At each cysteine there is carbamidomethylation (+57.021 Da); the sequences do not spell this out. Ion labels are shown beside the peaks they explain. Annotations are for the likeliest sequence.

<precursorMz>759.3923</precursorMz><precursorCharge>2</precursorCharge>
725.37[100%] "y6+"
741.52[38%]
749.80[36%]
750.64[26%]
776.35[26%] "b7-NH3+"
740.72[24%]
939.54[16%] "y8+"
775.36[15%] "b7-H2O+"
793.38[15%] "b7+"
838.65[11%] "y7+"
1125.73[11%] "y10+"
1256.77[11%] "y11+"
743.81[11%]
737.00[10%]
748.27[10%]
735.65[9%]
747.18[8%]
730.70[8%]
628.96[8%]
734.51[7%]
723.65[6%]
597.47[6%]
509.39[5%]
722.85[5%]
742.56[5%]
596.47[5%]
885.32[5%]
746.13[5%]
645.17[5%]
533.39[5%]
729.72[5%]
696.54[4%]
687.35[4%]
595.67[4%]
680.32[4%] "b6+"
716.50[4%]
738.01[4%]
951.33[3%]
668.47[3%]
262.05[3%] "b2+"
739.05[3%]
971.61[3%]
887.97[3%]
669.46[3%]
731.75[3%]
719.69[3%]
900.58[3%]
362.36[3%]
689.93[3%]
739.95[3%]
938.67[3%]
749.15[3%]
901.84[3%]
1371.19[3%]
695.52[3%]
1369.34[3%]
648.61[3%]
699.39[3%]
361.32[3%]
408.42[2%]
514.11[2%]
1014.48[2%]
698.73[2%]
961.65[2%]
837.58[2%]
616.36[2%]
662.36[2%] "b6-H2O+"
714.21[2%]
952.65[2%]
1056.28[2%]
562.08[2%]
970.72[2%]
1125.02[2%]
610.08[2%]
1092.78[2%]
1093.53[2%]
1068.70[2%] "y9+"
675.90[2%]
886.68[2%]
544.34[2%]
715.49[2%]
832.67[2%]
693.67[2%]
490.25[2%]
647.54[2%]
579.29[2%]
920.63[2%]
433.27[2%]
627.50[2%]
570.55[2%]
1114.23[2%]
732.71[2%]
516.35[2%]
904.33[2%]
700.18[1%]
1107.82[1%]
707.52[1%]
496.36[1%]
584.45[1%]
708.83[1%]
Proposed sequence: FNMGETIPLTFNK(+6)
Posterior probability: 99%
Other candidates: -
Mods: a heavy SILAC label on K13; Formula: C63[13C]6H106N16O20S; Monoisotopic mass: 1516.7691 Da; Share of listed intensity explained: 35%; Protein match: Aldehyde dehydrogenase [NAD(P)+] 2 (ALD3, P54114); Location: 138-150

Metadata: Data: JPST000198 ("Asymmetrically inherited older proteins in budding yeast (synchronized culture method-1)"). The material is from Saccharomyces cerevisiae. The study looks for older proteins that are asymmetrically kept by budding yeast mother cells during division. Cells were synchronized in G1 with alpha-factor mating pheromone, then grown through one cycle while newly made proteins were labelled with a stable isotope amino acid. Mother and daughter cells were then separated and analysed in three datasets, each split into fractions. The proteins underwent trypsin digestion. The mass spectrometer was LTQ Orbitrap. The fragment scans are low resolution (about ±0.5 m/z).